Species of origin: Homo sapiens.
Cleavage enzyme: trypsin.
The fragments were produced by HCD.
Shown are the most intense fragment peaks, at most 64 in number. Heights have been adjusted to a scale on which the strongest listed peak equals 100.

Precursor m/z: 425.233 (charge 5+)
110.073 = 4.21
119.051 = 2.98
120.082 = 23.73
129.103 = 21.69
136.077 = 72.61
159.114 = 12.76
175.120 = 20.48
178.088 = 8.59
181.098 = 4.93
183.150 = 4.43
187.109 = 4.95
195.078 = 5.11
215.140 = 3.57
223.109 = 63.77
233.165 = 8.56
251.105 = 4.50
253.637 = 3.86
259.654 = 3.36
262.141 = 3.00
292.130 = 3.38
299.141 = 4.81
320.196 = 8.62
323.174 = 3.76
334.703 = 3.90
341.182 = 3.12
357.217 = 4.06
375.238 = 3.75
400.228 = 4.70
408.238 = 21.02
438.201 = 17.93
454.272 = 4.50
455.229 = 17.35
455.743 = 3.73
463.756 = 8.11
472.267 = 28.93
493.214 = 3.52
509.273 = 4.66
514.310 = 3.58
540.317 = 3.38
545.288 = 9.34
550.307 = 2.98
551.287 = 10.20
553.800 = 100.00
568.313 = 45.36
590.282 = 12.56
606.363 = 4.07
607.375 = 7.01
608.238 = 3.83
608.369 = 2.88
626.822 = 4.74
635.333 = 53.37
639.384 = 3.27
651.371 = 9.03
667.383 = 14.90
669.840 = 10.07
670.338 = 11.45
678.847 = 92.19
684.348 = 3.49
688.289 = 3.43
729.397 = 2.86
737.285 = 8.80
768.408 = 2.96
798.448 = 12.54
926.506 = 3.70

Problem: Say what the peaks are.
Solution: Imm-H 110.07, Imm-F 120.08, Imm-Y 136.08, int. VS-CO 159.11, y1+ 175.12, int. VS 187.11, b2-NH3+ 195.08, int. SY-CO 223.11, int. SY 251.11, int. YQ 292.13, b3-NH3+ 323.17, y5++ 334.70, int. PKD 341.18, int. KDL 357.22, y3+ 375.24, y6++ 408.24, b4-NH3+ 438.20, int. PKDL 454.27, b4+ 455.23, y7-NH3++ 463.76, y7++ 472.27, y4-NH3+ 514.31, a5+ 540.32, y8-NH3++ 545.29, b5-H2O+ 550.31, b5-NH3+ 551.29, y8++ 553.80, b5+ 568.31, y9-NH3++ 626.82, y9++ 635.33, a6+ 639.38, y5-NH3+ 651.37, b6+ 667.38, y10-H2O++ 669.84, y10-NH3++ 670.34, y10++ 678.85, y6-NH3+ 798.45, y7-NH3+ 926.51

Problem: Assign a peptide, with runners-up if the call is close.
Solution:
* NPKDLVVSYYQFHRSLR	99%

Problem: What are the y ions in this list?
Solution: y1, y3, y5, y6, y7, y8, y9 and y10.

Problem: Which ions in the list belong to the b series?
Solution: b4, b5 and b6.

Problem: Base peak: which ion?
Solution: What appears at m/z 553.800 is y8++, namely the last 8 residues (YQFHRSLR), charge 2+.